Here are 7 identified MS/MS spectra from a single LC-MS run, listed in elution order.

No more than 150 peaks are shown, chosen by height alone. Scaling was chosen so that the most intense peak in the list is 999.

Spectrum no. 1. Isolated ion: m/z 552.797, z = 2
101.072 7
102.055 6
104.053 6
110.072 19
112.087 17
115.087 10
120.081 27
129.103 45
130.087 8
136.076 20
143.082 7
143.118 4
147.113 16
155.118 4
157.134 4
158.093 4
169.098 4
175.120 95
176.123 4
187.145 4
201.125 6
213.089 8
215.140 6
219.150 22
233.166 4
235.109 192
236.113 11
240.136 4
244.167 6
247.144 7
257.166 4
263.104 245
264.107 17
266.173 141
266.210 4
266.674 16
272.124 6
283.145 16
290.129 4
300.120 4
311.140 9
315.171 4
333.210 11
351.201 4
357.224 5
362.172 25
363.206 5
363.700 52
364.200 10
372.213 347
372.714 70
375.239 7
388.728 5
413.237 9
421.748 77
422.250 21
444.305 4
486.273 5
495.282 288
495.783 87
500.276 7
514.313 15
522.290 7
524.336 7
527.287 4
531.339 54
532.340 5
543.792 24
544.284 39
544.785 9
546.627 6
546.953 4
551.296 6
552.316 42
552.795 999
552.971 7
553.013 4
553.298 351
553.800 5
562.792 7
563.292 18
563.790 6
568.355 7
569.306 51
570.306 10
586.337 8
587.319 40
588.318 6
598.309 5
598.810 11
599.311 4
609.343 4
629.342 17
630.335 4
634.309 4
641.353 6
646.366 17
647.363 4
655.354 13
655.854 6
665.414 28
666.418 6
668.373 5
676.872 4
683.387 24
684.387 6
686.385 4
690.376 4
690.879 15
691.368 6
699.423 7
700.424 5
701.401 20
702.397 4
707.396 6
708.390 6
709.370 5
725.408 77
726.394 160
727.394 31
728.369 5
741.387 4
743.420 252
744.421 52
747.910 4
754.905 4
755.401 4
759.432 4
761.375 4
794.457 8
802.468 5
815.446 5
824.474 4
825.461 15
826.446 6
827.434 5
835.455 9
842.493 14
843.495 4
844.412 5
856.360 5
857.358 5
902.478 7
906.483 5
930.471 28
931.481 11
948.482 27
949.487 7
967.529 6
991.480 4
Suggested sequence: DFVPDSLRR
Match probability: 0.99
Not ruled out: none found
Calculated mass: 1103.5724 Da | Backbone bonds with an ion: 7 of 8 | Observed mass: 1103.579 Da
Fragment matches:
y1 175.120
y3 444.305
y4 531.339
y4^2+ 266.173
y5 646.366
y6 743.420
y6^2+ 372.213
y7 842.493
y7^2+ 421.748
y8^2+ 495.282
b2 263.104
b3 362.172
b8 930.471
y1-NH3 158.093
y4-NH3 514.313
y4-H2O^2+ 257.166
y5-NH3 629.342
y5-NH3^2+ 315.171
y6-H2O 725.408
y6-NH3 726.394
y6-H2O^2+ 363.206
y6-NH3^2+ 363.700
y7-H2O 824.474
y7-NH3 825.461
y7-NH3^2+ 413.237
y8-H2O^2+ 486.273
a2 235.109
a8 902.478
p-H2O^2+ 543.792
p-NH3^2+ 544.284
p^2+ 552.795
SL internal 201.125
PD internal 213.089
FV-CO internal 219.150
FV internal 247.144
PDS internal 300.120
SLR internal 357.224
PDSLR internal 569.306
R-NH3 immonium 112.087
F immonium 120.081
y1 13C 176.123
a2 13C 236.113
b2 13C 264.107
y4^2+ 13C 266.674
y6-NH3^2+ 13C 364.200
y6^2+ 13C 372.714
y7^2+ 13C 422.250
y8^2+ 13C 495.783
y4 13C 532.340
p-NH3^2+ 13C 544.785
p^2+ 13C 553.298
p^2+ 13C2 553.800
PDSLR internal 13C 570.306
y6-NH3 13C 727.394
y6 13C 744.421
y7 13C 843.495
b8 13C 931.481

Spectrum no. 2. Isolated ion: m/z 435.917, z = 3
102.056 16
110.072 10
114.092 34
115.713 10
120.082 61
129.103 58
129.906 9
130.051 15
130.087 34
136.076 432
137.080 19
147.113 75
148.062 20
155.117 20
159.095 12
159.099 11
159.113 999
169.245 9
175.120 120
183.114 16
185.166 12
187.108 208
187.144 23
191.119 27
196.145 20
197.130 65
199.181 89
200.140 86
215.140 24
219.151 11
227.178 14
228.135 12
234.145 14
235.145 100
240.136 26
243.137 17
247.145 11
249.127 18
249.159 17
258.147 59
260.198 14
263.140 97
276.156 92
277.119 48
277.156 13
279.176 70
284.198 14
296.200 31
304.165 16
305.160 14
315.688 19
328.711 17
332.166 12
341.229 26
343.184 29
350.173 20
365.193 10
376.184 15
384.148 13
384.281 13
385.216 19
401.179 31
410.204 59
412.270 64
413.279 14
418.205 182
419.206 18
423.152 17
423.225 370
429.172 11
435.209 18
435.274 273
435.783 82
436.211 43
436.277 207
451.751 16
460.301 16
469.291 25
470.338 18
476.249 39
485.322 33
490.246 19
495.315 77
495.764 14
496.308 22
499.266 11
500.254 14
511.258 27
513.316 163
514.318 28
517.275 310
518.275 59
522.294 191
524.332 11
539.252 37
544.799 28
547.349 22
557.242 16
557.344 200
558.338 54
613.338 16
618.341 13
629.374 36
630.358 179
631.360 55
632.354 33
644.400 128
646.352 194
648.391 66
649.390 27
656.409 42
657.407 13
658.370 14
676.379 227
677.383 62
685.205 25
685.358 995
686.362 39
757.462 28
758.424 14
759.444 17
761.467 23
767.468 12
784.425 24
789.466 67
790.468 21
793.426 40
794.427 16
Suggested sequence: RALATYLVNER
Match probability: 0.99
Not ruled out: none found
Calculated mass: 1304.7201 Da | Backbone bonds with an ion: 8 of 10 | Observed mass: 1304.729 Da
Fragment matches:
y1 175.120
y2 304.165
y3 418.205
y4 517.275
y5 630.358
y5^2+ 315.688
y6 793.426
b3 341.229
b4 412.270
b5 513.316
b6 676.379
b7 789.466
y3-NH3 401.179
y4-H2O 499.266
y4-NH3 500.254
y5-NH3 613.338
b5-H2O 495.315
b6-H2O 658.370
a5 485.322
a7 761.467
E immonium 102.056
Y immonium 136.076
Y immonium 13C 137.080
y3 13C 419.206
b5 13C 514.318
y4 13C 518.275
y5 13C 631.360
b6 13C 677.383
b7 13C 790.468
y6 13C 794.427
Another precursor seems to contribute: SVYVFEK, 2+, precursor 436.24. Ions: y1 147.113, b2 187.108, y2 276.156, b3 350.173, y3 423.225, y4 522.294, y5 685.358, y6 784.425

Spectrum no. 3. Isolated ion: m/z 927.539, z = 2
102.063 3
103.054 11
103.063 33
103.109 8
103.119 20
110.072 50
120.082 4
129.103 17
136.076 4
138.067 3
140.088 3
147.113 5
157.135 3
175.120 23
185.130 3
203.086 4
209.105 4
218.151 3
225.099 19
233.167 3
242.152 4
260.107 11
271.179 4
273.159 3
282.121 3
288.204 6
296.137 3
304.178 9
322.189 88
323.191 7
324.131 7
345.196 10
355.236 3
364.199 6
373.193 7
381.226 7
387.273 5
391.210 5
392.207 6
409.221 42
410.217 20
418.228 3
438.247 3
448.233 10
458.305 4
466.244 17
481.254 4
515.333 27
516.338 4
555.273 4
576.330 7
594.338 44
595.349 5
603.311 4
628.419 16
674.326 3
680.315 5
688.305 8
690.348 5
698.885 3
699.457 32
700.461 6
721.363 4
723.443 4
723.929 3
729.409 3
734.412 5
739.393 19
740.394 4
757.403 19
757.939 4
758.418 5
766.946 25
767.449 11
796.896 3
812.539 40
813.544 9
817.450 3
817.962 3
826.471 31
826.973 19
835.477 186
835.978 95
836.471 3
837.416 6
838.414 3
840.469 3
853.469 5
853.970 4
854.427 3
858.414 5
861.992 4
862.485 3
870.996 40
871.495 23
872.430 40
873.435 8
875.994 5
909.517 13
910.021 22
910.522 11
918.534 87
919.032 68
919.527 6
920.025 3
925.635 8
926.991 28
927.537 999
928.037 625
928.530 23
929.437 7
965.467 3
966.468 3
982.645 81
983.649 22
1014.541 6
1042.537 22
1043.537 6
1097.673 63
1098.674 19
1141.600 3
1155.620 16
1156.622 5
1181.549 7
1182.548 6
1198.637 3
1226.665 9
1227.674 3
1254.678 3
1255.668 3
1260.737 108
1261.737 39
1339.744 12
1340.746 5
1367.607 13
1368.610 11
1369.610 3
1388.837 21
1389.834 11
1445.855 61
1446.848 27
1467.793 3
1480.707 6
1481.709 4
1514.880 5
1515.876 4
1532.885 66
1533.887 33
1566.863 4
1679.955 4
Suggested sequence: LAHSGKYDGIIALGAVIR
Match probability: 0.99
Not ruled out: none found
Calculated mass: 1853.0523 Da | Backbone bonds with an ion: 16 of 17 | Observed mass: 1853.063 Da
Fragment matches:
y1 175.120
y2 288.204
y3 387.273
y5 515.333
y6 628.419
y7 699.457
y8 812.539
y10 982.645
y11 1097.673
y12 1260.737
y13 1388.837
y14 1445.855
y15 1532.885
y15^2+ 766.946
y16^2+ 835.477
y17^2+ 870.996
b2 185.130
b3 322.189
b4 409.221
b5 466.244
b6 594.338
b7 757.403
b8 872.430
b10 1042.537
b11 1155.620
b12 1226.665
b13 1339.744
b14^2+ 698.885
b15 1467.793
b15^2+ 734.412
b16 1566.863
b17 1679.955
y2-NH3 271.179
y15-H2O 1514.880
y15-H2O^2+ 757.939
y16-H2O^2+ 826.471
y17-H2O^2+ 861.992
b3-H2O 304.178
b4-H2O 391.210
b5-H2O 448.233
b6-H2O 576.330
b7-H2O 739.393
b8-H2O 854.427
a2 157.135
a4 381.226
a5 438.247
a7 729.409
a10 1014.541
p-H2O^2+ 918.534
p^2+ 927.537
AH internal 209.105
HS internal 225.099
ALG internal 242.152
SGK internal 273.159
HSG internal 282.121
AHS internal 296.137
GIIA internal 355.236
HSGK internal 410.217
H immonium 110.072
Y immonium 136.076
b3 13C 323.191
y5 13C 516.338
y7 13C 700.461
b7-H2O 13C 740.394
y15^2+ 13C 767.449
y8 13C 813.544
y16-H2O^2+ 13C 826.973
y16^2+ 13C 835.978
y17^2+ 13C 871.495
b8 13C 873.435
p-H2O^2+ 13C 919.032
p-H2O^2+ 13C2 919.527
p-H2O^2+ 13C3 920.025
p^2+ 13C 928.037
y10 13C 983.649
b10 13C 1043.537
y11 13C 1098.674
b11 13C 1156.622
b12 13C 1227.674
y12 13C 1261.737
b13 13C 1340.746
y13 13C 1389.834
y14 13C 1446.848
y15-H2O 13C 1515.876
y15 13C 1533.887
Another precursor seems to contribute: MAGLLGESEQFSGQAEAK, 2+, precursor 926.95. Ions: y1 147.113, b2 203.086, y2 218.151, b3 260.107, b4 373.193, y6 603.311, y7 690.348, y8 837.416, y9 965.467, y11 1181.549, y13 1367.607, y14 1480.707

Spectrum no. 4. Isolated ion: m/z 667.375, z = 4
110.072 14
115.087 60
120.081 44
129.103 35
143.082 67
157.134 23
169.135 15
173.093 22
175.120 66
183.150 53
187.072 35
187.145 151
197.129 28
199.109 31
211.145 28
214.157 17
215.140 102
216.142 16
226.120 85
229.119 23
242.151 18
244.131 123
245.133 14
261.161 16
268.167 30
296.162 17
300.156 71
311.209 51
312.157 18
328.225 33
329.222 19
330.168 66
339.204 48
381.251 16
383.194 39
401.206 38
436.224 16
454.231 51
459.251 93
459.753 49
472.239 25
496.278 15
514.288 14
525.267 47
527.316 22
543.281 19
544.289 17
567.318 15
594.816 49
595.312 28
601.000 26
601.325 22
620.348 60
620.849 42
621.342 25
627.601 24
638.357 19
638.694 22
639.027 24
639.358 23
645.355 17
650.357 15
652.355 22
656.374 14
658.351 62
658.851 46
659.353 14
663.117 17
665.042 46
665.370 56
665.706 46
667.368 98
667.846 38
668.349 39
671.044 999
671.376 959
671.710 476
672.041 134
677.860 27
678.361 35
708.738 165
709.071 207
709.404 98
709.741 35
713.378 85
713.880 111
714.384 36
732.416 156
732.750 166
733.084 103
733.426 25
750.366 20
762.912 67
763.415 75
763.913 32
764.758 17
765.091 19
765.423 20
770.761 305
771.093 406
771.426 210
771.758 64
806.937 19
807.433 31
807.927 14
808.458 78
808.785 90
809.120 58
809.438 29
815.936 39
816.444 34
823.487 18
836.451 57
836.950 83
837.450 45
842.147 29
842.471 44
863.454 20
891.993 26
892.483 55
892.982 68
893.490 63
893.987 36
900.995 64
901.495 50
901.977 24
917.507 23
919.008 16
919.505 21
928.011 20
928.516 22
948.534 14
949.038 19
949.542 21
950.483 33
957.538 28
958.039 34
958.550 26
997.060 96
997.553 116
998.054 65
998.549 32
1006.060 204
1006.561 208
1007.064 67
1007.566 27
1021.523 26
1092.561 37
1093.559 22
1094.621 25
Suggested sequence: AATLDALPLGITLLDRDGSAIGSNRR
Match probability: 0.90
Not ruled out: none found
Calculated mass: 2665.4511 Da | Backbone bonds with an ion: 12 of 25 | Observed mass: 2665.471 Da
Fragment matches:
y1 175.120
y9 917.507
y9^2+ 459.251
y11^2+ 594.816
y15^2+ 815.936
y17^2+ 900.995
y17^3+ 601.000
y18^2+ 957.538
y19^2+ 1006.060
y19^3+ 671.044
y20^3+ 708.738
y21^3+ 732.416
y22^3+ 770.761
y23^3+ 808.458
y24^3+ 842.147
b2 143.082
b3 244.131
b5 472.239
b6 543.281
b7 656.374
y4-H2O 514.288
y8-H2O 842.471
y15-H2O^2+ 806.937
y15-NH3^2+ 807.433
y17-H2O^2+ 891.993
y17-NH3^2+ 892.483
y18-H2O^2+ 948.534
y19-H2O^2+ 997.060
b3-H2O 226.120
b4-H2O 339.204
b5-H2O 454.231
b6-H2O 525.267
b7-H2O 638.357
a2 115.087
p-NH3^4+ 663.117
AT internal 173.093
LP-CO internal 183.150
DA internal 187.072
TL-CO internal 187.145
TL-H2O internal 197.129
LP internal 211.145
TL internal 215.140
LD internal 229.119
AIG internal 242.151
PLG internal 268.167
LDA internal 300.156
TLD-H2O internal 312.157
ITL internal 328.225
TLD internal 330.168
LPLG internal 381.251
ATLD internal 401.206
TL internal 13C 216.142
b3 13C 245.133
y9^2+ 13C 459.753
y11^2+ 13C 595.312
y19^3+ 13C 671.376
y19^3+ 13C2 671.710
y19^3+ 13C3 672.041
y20^3+ 13C 709.071
y20^3+ 13C2 709.404
y20^3+ 13C3 709.741
y21^3+ 13C 732.750
y21^3+ 13C2 733.084
y22^3+ 13C 771.093
y22^3+ 13C2 771.426
y22^3+ 13C3 771.758
y15^2+ 13C 816.444
y17-NH3^2+ 13C 892.982
y17-NH3^2+ 13C2 893.490
y17-NH3^2+ 13C3 893.987
y17^2+ 13C 901.495
y18-H2O^2+ 13C 949.038
y18-H2O^2+ 13C2 949.542
y18^2+ 13C 958.039
y19-H2O^2+ 13C 997.553
y19-H2O^2+ 13C2 998.054
y19-H2O^2+ 13C3 998.549
y19^2+ 13C 1006.561
y19^2+ 13C2 1007.064
y19^2+ 13C3 1007.566

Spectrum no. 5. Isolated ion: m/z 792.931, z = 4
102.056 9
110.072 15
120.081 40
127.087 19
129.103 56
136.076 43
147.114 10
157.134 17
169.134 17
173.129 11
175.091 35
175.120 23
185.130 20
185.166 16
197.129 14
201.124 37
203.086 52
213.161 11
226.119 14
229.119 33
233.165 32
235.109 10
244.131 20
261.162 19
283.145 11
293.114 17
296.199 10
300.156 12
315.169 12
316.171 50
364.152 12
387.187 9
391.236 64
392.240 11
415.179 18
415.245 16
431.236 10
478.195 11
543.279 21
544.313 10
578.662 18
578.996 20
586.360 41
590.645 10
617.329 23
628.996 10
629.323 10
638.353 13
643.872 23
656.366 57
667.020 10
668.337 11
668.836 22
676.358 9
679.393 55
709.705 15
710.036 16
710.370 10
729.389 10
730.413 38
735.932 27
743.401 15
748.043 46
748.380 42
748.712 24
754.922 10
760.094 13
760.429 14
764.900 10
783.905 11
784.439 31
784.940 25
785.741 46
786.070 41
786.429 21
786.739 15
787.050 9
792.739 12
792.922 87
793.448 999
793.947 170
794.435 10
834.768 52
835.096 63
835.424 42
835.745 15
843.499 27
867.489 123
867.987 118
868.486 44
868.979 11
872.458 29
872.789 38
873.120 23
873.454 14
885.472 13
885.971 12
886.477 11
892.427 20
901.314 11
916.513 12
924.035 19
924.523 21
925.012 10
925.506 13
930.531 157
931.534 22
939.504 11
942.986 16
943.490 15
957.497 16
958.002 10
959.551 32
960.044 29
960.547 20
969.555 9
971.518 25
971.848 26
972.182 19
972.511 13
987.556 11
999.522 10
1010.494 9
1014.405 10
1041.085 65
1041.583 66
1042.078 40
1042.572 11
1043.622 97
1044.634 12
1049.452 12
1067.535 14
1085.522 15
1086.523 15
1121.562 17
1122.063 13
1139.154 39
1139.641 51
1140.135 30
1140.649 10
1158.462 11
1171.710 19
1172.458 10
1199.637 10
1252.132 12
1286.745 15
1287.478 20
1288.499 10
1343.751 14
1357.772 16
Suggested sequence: AMLVYEANPVYALPQGSAFKDTLAKVPFK
Match probability: 0.90
Not ruled out: none found
Calculated mass: 3167.6729 Da | Backbone bonds with an ion: 11 of 28 | Observed mass: 3167.695 Da
Fragment matches:
y1 147.114
y3 391.236
y14^2+ 754.922
y16^2+ 867.489
y16^3+ 578.662
y17^2+ 924.035
y18^2+ 959.551
y19^2+ 1041.085
y21^2+ 1139.154
b2 203.086
b3 316.171
b4 415.245
b8 892.427
y1-H2O 129.103
b20-NH3^2+ 1067.535
a2 175.091
YEA internal 364.152
YEAN internal 478.195
E immonium 102.056
F immonium 120.081
Y immonium 136.076
y3 13C 392.240
y16^3+ 13C 578.996
y16^2+ 13C 867.987
y16^2+ 13C2 868.486
y18^2+ 13C 960.044
y18^2+ 13C2 960.547
y19^2+ 13C 1041.583
y19^2+ 13C2 1042.078
y19^2+ 13C3 1042.572
Another precursor seems to contribute: DIADKISIIEEIAR, 2+, precursor 793.45. Ions: y1 175.120, b2 229.119, b3 300.156, b5 543.279, y5 617.329, b6 656.366, y6 730.413, b7 743.401, y7 843.499, y8 930.531, y9 1043.622, y10 1171.710, y11 1286.745, y12 1357.772

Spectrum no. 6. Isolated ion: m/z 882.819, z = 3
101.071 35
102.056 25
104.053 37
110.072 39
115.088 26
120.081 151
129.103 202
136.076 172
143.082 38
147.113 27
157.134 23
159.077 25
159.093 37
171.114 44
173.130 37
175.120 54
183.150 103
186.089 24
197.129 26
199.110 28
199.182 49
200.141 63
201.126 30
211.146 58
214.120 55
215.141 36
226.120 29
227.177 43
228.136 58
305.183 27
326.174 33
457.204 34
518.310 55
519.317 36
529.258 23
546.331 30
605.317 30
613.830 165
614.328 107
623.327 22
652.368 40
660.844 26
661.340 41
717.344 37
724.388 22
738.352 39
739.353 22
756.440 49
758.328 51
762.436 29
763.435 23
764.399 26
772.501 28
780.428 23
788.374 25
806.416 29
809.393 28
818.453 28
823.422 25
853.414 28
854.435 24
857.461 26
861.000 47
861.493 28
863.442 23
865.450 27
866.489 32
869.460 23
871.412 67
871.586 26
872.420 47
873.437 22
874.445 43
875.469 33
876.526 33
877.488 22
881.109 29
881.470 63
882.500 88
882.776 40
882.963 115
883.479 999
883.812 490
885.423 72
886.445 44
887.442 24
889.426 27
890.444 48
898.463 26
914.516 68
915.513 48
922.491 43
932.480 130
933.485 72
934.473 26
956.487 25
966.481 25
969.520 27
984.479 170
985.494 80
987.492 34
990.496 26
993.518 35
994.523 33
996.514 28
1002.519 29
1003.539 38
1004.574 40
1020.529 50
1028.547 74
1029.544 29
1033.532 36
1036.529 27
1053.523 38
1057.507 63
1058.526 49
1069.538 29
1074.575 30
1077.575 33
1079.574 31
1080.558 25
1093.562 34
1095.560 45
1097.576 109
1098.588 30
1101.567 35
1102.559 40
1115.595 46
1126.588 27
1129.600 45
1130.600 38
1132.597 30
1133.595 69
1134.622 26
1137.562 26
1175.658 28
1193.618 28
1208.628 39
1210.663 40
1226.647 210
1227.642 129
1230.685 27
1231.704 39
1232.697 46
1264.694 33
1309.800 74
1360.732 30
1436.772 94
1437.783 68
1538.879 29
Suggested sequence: ILIDEGDEVIIPIPTFTQYAISAK
Match probability: 0.99
Not ruled out: none found
Calculated mass: 2645.4204 Da | Backbone bonds with an ion: 13 of 23 | Observed mass: 2645.435 Da
Fragment matches:
y1 147.113
y3 305.183
y6 652.368
y7 780.428
y9 1028.547
y10 1129.600
y11 1226.647
y11^2+ 613.830
y13 1436.772
y18^2+ 1003.539
b2 227.177
b8 885.423
b9 984.479
b10 1097.576
b11 1210.663
y1-H2O 129.103
y2-H2O 200.141
y2-NH3 201.126
y11-H2O 1208.628
y11-NH3^2+ 605.317
b9-H2O 966.481
b10-H2O 1079.574
a2 199.182
PTFTQY internal 738.352
Q immonium 101.071
E immonium 102.056
F immonium 120.081
Y immonium 136.076
y11^2+ 13C 614.328
PTFTQY internal 13C 739.353
y9 13C 1029.544
b10 13C 1098.588
y10 13C 1130.600
y11 13C 1227.642
y13 13C 1437.783

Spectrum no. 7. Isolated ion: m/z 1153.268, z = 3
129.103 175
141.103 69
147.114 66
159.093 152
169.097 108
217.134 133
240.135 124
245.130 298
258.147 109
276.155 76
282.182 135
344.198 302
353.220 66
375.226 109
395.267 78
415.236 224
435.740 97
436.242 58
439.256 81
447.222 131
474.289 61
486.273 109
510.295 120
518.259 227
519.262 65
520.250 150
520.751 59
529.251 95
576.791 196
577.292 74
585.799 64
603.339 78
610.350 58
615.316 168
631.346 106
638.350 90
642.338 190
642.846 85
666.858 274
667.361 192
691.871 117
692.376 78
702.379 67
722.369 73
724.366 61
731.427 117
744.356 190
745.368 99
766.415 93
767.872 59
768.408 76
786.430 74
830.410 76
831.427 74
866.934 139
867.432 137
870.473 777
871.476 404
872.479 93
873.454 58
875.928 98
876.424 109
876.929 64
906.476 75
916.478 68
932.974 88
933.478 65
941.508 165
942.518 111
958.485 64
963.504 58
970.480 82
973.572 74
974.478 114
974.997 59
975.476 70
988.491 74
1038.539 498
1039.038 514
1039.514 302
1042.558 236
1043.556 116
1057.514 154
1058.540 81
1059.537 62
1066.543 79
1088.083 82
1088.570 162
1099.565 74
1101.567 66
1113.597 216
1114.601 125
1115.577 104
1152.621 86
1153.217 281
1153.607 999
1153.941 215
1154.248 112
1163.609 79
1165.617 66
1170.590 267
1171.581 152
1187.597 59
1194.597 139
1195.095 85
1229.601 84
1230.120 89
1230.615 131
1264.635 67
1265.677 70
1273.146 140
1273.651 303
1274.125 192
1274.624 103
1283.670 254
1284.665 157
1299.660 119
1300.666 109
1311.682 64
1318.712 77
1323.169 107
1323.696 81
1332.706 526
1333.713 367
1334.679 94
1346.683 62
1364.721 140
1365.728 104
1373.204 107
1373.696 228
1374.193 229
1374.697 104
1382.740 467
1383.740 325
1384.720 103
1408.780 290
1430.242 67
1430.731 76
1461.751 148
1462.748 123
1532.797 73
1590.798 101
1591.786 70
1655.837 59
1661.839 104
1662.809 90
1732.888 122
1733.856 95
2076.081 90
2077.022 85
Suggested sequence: APILDGAQM[Oxidation]GSLLVPFVAAEEPFDEIKEVVEK
Match probability: 0.98
Not ruled out: none found
Calculated mass: 3456.7738 Da | Backbone bonds with an ion: 25 of 31 | Observed mass: 3456.782 Da
Fragment matches:
y1 147.114
y2 276.155
y3 375.226
y4 474.289
y5 603.339
y6 731.427
y8 973.572
y9 1088.570
y11 1332.706
y11^2+ 666.858
y12 1461.751
y13 1590.798
y14 1661.839
y14^2+ 831.427
y15 1732.888
y15^2+ 866.934
y16^2+ 916.478
y18 2076.081
y18^2+ 1038.539
y19^2+ 1088.083
y24^2+ 1346.683
b2 169.097
b3 282.182
b4 395.267
b5 510.295
b7 638.350
b8 766.415
b10 970.480
b11 1057.514
b12 1170.590
b13 1283.670
b14 1382.740
y1-H2O 129.103
y2-H2O 258.147
y12-H2O^2+ 722.369
b10-CH4SO 906.476
b11-H2O 1039.514
b13-H2O 1265.677
b14-H2O 1364.721
a2 141.103
VPF internal 344.198
PFVA internal 415.236
PILD internal 439.256
PFVAA internal 486.273
PFVAAE internal 615.316
y11^2+ 13C 667.361
y15^2+ 13C 867.432
y18^2+ 13C 1039.038
b13 13C 1284.665
y11 13C 1333.713
b14-H2O 13C 1365.728
b14 13C 1383.740
y12 13C 1462.748
Another precursor seems to contribute: SIETILEIPIVGIVPEDTNVR, 2+, precursor 1154.15. Ions: b7 786.430, y7 830.410, y9 1042.558, y13 1408.780

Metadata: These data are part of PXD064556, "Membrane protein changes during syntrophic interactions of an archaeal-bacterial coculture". Species listed for the study: Nitratidesulfovibrio vulgaris str. Hildenborough and Methanococcus maripaludis S2. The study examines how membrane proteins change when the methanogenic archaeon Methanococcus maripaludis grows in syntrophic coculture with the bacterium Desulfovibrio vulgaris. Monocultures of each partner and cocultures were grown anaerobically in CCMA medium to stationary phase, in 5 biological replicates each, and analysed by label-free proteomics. The sample: material: whole cells; medium: CCMA medium, anaerobic, 37 °C; time: stationary phase. The protease used was trypsin. The spectra come from Orbitrap Exploris 480, and fragmentation was by HCD.